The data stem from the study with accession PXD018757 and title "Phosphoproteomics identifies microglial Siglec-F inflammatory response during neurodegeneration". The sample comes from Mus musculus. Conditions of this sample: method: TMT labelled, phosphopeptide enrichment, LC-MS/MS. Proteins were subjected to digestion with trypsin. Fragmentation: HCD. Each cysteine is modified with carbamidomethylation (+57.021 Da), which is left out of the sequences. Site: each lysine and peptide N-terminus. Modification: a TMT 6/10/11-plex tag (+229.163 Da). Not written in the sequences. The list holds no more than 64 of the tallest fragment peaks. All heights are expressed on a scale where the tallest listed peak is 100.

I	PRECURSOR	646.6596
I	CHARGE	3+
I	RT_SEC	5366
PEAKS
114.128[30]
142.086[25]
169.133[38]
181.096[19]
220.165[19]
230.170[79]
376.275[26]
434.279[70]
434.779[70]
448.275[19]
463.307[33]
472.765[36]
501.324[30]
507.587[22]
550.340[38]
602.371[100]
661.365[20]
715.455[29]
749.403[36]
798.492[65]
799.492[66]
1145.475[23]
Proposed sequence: GLTTLT[Phospho]PVS[Phospho]ESSK
Conf.: almost certain
Modifications: phosphorylation on T6 and phosphorylation on S9
Chemical formula: C72[13C]8H140N16[15N]2O32P2
Calculated mass: 1936.9565 Da
Explained intensity: 56%
Bond coverage: 6 of 12
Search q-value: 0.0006
Taxon: Mus musculus
Neutral mass: 1936.957 Da
Peak assignments: 230.170: cleaved tag, 376.275: y1+, 463.307: y2+, 472.765: y7-H3PO4++, 501.324: b3+, 550.340: y3+, 602.371: b4+, 715.455: b5+, 798.492: b6-H3PO4+, 799.492: b6-H3PO4+ isotope